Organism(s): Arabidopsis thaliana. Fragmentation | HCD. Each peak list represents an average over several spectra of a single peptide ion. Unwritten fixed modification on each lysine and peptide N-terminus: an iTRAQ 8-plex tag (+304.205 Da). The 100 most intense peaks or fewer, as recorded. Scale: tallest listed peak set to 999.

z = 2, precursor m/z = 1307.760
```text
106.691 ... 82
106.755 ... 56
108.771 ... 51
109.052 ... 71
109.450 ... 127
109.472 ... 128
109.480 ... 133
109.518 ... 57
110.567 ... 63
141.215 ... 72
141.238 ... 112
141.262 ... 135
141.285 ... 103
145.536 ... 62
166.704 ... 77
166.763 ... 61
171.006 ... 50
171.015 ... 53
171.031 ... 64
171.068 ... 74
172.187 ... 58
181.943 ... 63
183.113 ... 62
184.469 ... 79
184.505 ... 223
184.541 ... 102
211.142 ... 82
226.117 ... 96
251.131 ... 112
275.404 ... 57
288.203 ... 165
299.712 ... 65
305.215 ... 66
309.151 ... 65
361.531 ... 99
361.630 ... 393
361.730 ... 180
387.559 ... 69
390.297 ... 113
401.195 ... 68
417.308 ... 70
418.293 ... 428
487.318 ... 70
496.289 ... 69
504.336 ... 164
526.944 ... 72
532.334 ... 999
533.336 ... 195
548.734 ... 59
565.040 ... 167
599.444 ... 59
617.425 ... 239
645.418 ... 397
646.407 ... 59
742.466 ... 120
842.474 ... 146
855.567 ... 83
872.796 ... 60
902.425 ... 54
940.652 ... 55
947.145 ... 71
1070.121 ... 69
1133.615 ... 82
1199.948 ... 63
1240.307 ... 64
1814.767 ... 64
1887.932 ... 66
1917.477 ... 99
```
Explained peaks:
288.203 → y2
305.215 → cleaved tag
390.297 → a1
401.195 → internal-PTTT
418.293 → b1
504.336 → a2
532.334 → b2
533.336 → b2 M+1
617.425 → a3
645.418 → b3
742.466 → b4
842.474 → y7
855.567 → b5
1133.615 → y10
Shortlist:
* LNLPILPTTTIGSFPQTVELR, highly likely
Chemical formula: C113[13C]7H200N29[15N]O34
Calculated monoisotopic mass: 2613.5048 Da
Explained intensity: 41%
Order not fixed by the main ion series: L6-I11, G12-F14, P15-E19, L20-R21